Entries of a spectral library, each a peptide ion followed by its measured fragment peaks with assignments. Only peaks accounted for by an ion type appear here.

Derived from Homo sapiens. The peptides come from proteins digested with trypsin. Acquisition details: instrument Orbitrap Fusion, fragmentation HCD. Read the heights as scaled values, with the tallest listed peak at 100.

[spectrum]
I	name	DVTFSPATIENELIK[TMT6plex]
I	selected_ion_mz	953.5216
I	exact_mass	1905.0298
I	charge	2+
MZ,RA,Annotation
120.0808,11.4,imm F
141.1019,3.8,internal PA-CO
169.0974,7.9,internal PA
187.1077,20.9,a2+
215.1025,20.3,b2+
221.1284,11.0,internal TF-CO
230.1701,23.8,cleaved tag
235.1080,6.9,internal FS
249.1229,12.9,internal TF
252.1339,10.7,internal PAT-H2O
270.1450,13.1,internal PAT
298.1395,38.9,b3-H2O+
316.1498,25.6,b3+
318.1441,5.4,internal TFS-H2O
336.1548,13.5,internal TFS
339.1655,5.8,internal IEN-H2O
357.1767,6.2,internal IEN
376.2755,65.8,y1+
445.2080,15.8,b4-H2O+
463.2188,5.1,b4+
489.3600,38.0,y2+
512.2690,6.1,internal PATIE
532.2426,6.4,b5-H2O+
550.2509,8.2,b5+
602.4443,30.8,y3+
669.8951,4.5,y10-H2O++
670.3938,6.4,y10-NH3++
678.9008,10.9,y10++
731.4885,16.3,y4+
845.5298,39.4,y5+
956.5616,10.4,y6-H2O+
974.5726,67.2,y6+
1087.6553,29.0,y7+
1188.7063,35.1,y8+
1259.7443,10.8,y9+
1338.7847,7.1,y10-H2O+
1339.7729,9.1,y10-NH3+
1356.7927,100.0,y10+
1426.8059,4.6,y11-NH3+
1443.8257,28.6,y11+
1590.8905,4.0,y12+
Conf.: confident, 99%